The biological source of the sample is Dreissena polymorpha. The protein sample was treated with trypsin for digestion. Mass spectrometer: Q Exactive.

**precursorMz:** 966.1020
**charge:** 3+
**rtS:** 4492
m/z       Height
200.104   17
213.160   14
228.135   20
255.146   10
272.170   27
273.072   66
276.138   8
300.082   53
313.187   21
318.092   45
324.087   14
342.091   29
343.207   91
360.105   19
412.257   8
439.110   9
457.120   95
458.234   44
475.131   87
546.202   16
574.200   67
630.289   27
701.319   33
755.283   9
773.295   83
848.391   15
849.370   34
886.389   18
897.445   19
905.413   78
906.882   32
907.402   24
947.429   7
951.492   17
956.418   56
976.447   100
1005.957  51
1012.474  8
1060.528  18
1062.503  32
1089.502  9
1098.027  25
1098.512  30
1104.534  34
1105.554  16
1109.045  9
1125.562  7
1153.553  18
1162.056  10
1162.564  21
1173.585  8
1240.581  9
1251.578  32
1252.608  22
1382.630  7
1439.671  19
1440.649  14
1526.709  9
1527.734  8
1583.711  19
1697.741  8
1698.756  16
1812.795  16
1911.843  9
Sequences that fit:
1. ANDTNYGLAAAC[+57.0215]FTK[+58.0055]DLDTANTFTSR, 40%
2. another sequence or form, 60%
Observed mass: 2895.284 Da
Peak assignments:
849.370	b8
886.389	b16++
897.445	y8
1012.474	y9
1062.503	b11
1125.562	y10
1240.581	y11
1527.734	y13